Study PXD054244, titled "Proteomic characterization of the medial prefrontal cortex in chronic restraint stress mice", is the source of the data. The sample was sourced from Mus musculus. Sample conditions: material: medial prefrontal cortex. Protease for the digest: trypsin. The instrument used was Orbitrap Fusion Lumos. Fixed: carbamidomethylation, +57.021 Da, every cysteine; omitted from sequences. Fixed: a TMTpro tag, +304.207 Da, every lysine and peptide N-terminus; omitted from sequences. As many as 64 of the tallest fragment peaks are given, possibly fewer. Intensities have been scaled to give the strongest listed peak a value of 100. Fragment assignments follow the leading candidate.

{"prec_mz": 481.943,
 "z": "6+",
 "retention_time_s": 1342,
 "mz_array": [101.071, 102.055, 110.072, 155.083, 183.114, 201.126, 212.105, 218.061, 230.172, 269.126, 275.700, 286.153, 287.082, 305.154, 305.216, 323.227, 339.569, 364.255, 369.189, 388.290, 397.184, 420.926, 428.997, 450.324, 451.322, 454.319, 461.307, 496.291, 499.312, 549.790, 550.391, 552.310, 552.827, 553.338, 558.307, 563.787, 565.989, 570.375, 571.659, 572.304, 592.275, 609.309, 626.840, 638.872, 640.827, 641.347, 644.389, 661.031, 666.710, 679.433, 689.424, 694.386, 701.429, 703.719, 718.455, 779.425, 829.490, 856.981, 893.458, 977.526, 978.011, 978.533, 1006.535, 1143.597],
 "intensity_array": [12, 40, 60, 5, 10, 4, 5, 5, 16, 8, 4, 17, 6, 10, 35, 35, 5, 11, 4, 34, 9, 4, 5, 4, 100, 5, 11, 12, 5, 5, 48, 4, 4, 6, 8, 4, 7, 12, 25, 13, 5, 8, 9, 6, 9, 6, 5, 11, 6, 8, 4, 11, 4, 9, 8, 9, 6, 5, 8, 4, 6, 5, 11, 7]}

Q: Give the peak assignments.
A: y_1 (451.322), y_2 (550.391), y_2(2+) (275.700), y_3 (679.433), b_3 (609.309), b_6 (893.458), b_7 (1006.535), b_8 (1143.597), b_8(2+) (572.304), b_9(2+) (640.827), b_10(2+) (856.981), b_10(3+) (571.659), b_14(3+) (661.031), b_15(3+) (703.719), b_8-17(2+) (563.787), int. PG (155.083), int. SL-18 (183.114), int. SL (201.126), int. PGG (212.105), int. PGGG (269.126), int. PGGGQ (397.184), int. HK (570.375), immonium Q (101.071), immonium E (102.055), immonium H (110.072), tag ion (305.216)

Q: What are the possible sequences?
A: CGSLGNIHHKPGGGQVEVK
Confidence: high

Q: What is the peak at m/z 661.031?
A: m/z 661.031 corresponds to b_14(3+), i.e. the first 14 residues (CGSLGNIHHKPGGG), charge 3+.

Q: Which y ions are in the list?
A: y1, y2 and y3.

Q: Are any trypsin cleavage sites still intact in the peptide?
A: Missed sites: 0.

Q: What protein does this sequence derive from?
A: Microtubule-associated protein tau (Mapt, P10637), residues 614 to 632.